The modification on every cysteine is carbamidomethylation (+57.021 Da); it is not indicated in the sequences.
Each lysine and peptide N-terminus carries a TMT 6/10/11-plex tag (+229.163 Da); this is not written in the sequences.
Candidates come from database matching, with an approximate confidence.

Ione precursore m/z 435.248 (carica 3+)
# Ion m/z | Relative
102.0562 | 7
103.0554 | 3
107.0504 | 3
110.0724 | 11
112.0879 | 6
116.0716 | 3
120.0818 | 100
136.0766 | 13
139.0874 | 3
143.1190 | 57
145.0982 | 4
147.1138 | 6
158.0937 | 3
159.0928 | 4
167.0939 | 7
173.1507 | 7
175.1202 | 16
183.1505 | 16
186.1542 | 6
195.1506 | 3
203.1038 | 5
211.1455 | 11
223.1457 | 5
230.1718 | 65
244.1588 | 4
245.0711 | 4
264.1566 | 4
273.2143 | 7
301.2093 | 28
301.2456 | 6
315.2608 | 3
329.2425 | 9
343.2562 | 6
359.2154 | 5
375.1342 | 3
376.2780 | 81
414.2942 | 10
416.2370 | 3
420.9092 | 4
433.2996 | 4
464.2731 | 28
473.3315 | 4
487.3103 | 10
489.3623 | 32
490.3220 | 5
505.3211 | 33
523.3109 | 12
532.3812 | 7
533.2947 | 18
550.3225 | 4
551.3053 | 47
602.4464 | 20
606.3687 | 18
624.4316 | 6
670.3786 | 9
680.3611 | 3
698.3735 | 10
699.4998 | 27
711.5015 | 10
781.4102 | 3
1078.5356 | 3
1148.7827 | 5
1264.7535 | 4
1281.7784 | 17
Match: AYSFTEK [0.99]
Formula: C55[13C]8H96N10[15N]2O17; Theoretical neutral mass: 1302.7225 Da; Intensity explained: 57%; Bonds covered: 6 of 6; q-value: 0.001; Protein's organism: Cupriavidus necator
Peak assignments: 102.0562 imm(E); 120.0818 imm(F); 136.0766 imm(Y); 230.1718 whole tag; 244.1588 y2-H2O^2+; 273.2143 a1; 301.2093 b1; 376.2780 y1; 464.2731 b2; 487.3103 y2-H2O; 505.3211 y2; 523.3109 a3; 533.2947 b3-H2O; 551.3053 b3; 606.3687 y3; 670.3786 a4; 680.3611 b4-H2O; 698.3735 b4; 781.4102 b5-H2O

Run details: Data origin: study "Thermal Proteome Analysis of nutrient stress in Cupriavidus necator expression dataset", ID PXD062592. This sample is of Cupriavidus necator H16 origin. Recorded for this sample: strain: H16; material: cells. Cleaved with trypsin. Data acquired on Q Exactive. Note that fragments of known charge are reported as if singly charged.